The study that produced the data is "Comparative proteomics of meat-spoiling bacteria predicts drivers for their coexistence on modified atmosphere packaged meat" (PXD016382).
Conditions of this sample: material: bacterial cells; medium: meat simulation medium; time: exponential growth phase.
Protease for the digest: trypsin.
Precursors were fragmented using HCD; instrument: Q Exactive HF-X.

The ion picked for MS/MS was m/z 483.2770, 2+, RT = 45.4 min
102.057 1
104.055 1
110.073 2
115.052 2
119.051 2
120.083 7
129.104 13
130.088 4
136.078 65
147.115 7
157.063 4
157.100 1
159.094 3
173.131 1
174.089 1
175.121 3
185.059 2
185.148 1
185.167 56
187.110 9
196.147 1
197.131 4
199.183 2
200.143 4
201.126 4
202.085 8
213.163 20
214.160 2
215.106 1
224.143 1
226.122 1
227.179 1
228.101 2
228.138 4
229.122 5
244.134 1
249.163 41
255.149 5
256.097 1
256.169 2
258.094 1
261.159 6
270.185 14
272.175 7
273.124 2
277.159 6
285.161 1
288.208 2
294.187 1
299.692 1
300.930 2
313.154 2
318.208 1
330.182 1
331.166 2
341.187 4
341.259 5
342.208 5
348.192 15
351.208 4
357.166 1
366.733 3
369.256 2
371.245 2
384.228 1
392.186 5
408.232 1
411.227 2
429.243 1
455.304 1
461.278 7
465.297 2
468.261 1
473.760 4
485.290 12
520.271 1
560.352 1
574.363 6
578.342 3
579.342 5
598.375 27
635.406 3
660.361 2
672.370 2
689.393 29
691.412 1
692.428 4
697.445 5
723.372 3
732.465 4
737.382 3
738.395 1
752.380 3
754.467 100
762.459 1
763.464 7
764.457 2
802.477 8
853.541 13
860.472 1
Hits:
- YLDLISNK: secure, 99%
Monoisotopic mass: 964.5229 Da | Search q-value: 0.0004 | Order not fixed by the main ion series: none
Peak labels:
y1-H2O: 129.104
y1-NH3: 130.088
imm Y: 136.078
y1: 147.115
y2-NH3: 244.134
a2: 249.163
y2: 261.159
b2: 277.159
y3-H2O: 330.182
y3-NH3: 331.166
LDL internal: 342.208
y3: 348.192
b3: 392.186
DLIS internal: 429.243
y4: 461.278
y5: 574.363
y6-NH3: 672.370
y6: 689.393
y7: 802.477